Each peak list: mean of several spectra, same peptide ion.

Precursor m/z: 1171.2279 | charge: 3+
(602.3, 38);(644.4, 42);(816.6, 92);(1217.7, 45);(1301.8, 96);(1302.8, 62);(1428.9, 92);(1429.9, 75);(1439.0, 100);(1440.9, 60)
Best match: C[+57.0215]FQTVTC[+57.0215]HQAVVNNLDDAHEQIDTAIATALR
Assignment confidence: about even
Annotated peaks:
y6 644.4
y8 816.6
y12 1301.8
y26++ or y13 1439.0
y12 13C 1302.8

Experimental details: Taxonomy: Zea mays. The fragmentation method was HCD. MS2 resolution: low (0.5 m/z tolerance).